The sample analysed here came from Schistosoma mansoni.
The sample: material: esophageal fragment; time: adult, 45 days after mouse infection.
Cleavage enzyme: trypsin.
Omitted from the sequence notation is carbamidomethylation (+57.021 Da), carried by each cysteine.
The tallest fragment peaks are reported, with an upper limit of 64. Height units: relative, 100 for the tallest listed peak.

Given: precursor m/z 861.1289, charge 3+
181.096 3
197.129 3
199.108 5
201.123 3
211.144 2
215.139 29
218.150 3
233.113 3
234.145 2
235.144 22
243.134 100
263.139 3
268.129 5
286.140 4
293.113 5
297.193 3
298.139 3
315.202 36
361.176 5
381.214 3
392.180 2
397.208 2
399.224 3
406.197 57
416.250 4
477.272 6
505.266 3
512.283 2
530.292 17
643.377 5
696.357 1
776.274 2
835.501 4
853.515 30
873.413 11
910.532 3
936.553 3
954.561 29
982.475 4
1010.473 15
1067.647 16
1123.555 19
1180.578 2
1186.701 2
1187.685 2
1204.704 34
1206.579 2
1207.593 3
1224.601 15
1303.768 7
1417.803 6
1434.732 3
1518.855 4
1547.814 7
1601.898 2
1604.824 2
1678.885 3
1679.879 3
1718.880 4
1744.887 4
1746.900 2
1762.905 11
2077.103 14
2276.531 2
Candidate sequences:
* IEYVPTSLCTNVHITPLIGGTPAK (prob. 0.99)
Mods: only the fixed ones
Molecular formula: C116H189N29O35S
Calculated monoisotopic mass: 2580.3622 Da
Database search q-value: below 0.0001
What each peak is: 218.150 y2, 315.202 y3, 416.250 y4, 530.292 y6, 643.377 y7, 853.515 y9, 954.561 y10, 1067.647 y11, 1204.704 y12, 1303.768 y13, 1417.803 y14, 1518.855 y15, 1678.885 y16, 2077.103 y20, 243.134 b2, 406.197 b3, 505.266 b4, 201.123 y2-17, 297.193 y3-18, 399.224 y4-17, 512.283 y6-18, 835.501 y9-18, 936.553 y10-18, 1186.701 y12-18, 1187.685 y12-17, 215.139 a2, 477.272 a4, 181.096 internal PT-18, 197.129 internal VP, 199.108 internal PT, 211.144 internal PL, 235.144 internal YV-28, 263.139 internal YV, 268.129 internal PTS-18, 286.140 internal PTS, 293.113 internal EY, 392.180 internal EYV, 1679.879 y16 M+1